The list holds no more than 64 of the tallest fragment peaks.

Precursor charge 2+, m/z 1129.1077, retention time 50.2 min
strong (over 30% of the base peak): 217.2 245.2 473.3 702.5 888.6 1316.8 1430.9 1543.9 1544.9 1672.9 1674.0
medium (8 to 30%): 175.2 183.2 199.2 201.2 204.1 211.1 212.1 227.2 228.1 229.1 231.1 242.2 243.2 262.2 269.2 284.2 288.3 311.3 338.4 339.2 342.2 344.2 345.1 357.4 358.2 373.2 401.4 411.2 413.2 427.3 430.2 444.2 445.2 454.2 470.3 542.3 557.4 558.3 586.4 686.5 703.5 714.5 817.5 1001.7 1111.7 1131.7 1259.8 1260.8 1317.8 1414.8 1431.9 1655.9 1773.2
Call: GALPFVELNGEEIADSTIILR, 99%
Modified residues: none; Calculated mass: 2256.2002 Da; Precursor mass error: +0.3 ppm; Intensity explained: 47%; Bonds covered: 14 of 20; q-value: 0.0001; Observed mass: 2256.201 Da
Marked peaks: [(175.2, "y1"), (242.2, "b3"), (288.3, "y2"), (311.3, "a4"), (339.2, "b4"), (401.4, "y3"), (557.4, "a6"), (686.5, "a7"), (702.5, "y6"), (703.5, "y6 iso1"), (714.5, "b7"), (817.5, "y7"), (888.6, "y8"), (1001.7, "y9"), (1259.8, "y11"), (1260.8, "y11 iso1"), (1316.8, "y12"), (1317.8, "y12 iso1"), (1430.9, "y13"), (1431.9, "y13 iso1"), (1543.9, "y14"), (1544.9, "y14 iso1"), (1655.9, "y15-NH3"), (1672.9, "y15"), (1674.0, "y15 iso1")]

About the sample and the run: The specimen is from Apis mellifera. Hemolymph hemocytes pelleted, washed with EDTA-DPBS or EDTA-ABC, cell-surface shaving with trypsin 1 h at 37°C, supernatant further digested 16 h, Omix tip cleanup; nano LC (uPAC column) on Orbitrap Exploris 240, 60 min DDA shotgun. The proteins were cleaved with trypsin. Instrument: Orbitrap Exploris 240; fragmentation: HCD. MS2 resolution: low (0.5 m/z tolerance).